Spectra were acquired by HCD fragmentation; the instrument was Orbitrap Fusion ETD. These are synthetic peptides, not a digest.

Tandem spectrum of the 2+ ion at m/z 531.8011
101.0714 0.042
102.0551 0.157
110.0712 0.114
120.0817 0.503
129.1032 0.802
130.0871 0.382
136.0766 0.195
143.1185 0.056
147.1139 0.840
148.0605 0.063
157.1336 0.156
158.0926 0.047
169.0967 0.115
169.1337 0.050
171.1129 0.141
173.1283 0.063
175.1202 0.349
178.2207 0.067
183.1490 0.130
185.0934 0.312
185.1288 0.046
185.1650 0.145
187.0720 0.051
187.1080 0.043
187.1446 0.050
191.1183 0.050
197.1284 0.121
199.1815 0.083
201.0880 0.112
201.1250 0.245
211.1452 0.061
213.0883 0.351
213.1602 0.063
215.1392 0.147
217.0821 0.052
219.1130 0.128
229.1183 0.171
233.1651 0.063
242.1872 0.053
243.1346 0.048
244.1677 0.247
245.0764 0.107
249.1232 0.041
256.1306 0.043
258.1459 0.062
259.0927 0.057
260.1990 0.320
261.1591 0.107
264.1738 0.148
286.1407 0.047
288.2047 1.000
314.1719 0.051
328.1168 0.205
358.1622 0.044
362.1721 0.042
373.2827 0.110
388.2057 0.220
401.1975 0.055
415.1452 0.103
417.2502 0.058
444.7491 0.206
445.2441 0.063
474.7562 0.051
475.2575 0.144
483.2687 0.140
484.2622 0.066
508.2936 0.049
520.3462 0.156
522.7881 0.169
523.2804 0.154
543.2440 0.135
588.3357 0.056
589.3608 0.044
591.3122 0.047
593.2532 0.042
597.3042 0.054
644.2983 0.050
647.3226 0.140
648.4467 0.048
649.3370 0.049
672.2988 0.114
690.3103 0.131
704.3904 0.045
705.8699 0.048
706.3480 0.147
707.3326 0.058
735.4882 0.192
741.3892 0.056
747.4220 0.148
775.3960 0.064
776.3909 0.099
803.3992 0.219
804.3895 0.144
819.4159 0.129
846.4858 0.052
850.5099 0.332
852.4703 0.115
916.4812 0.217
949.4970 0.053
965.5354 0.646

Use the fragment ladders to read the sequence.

Taking the precursor at m/z 531.8011 with its charge of 2+, we get a neutral mass of 1061.588 Da.

From a start of water plus a proton (19.018), the y ions read from the C-terminal end:
y1 147.1139: +128.0961 = K
y2 260.1990: +113.0851 = L/I
y3 373.2827: +113.0837 = L/I
y4 520.3462: +147.0635 = F
y5 648.4467: +128.1005 = K
y6 735.4882: +87.0415 = S
y7 850.5099: +115.0217 = D
y8 965.5354: +115.0255 = D
From the last y ion up to MH+: 97.06 = P

Start at 1.007 (a proton) and follow the b series from the N-terminus:
b2 213.0883: +212.0810 = possibly D + P (order not shown)
b3 328.1168: +115.0285 = D
b4 415.1452: +87.0284 = S
b5 543.2440: +128.0988 = K
b6 690.3103: +147.0663 = F
b7 803.3992: +113.0889 = L/I
b8 916.4812: +113.0820 = L/I
MH+ less water exceeds the last b ion by 128.10, corresponding to K

The match is the peptide PDDSKFLLK. Its calculated mass is 1061.576 Da. These steps cannot tell L from I.

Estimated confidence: confident, 99%
Fragment matches:
147.1139  y1
129.1032  y1-H2O
965.5354  y8
120.0817  imm F
130.0871  y1-NH3
213.0883  b2
850.5099  y7
260.1990  y2
185.0934  a2
803.3992  b7
916.4812  b8
328.1168  b3
735.4882  y6
522.7881  parent-H2O(2+)
520.3462  y4
523.2804  parent-NH3(2+)
804.3895  b7+i
483.2687  y8(2+)
543.2440  b5
690.3103  b6
672.2988  b6-H2O
373.2827  y3
261.1591  int(FL)
415.1452  b4
775.3960  a7
233.1651  int(FL-CO)
417.2502  y7-NH3(2+)
242.1872  y2-H2O
474.7562  y8-NH3(2+)
648.4467  y5